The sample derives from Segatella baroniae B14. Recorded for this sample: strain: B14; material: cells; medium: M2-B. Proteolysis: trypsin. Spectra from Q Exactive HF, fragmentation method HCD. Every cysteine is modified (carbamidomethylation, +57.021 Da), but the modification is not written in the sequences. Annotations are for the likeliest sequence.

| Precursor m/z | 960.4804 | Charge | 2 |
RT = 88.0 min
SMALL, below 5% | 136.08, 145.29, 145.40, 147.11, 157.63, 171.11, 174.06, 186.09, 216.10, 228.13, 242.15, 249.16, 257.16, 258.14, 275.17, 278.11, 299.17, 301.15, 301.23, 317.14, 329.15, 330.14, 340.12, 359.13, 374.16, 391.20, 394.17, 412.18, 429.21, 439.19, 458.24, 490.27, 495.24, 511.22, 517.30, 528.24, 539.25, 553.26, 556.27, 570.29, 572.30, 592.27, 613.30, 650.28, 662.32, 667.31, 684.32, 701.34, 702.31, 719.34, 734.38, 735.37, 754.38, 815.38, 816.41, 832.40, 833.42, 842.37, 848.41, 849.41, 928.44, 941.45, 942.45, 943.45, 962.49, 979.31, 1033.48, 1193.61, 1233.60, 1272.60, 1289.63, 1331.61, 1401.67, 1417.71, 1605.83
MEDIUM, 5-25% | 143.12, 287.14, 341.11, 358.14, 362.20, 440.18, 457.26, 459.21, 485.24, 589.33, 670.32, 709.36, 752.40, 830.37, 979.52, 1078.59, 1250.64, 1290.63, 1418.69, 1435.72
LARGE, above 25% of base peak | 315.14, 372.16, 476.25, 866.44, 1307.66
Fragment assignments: no assignments
Sequence: unknown
Precursor neutral mass: 1918.946 Da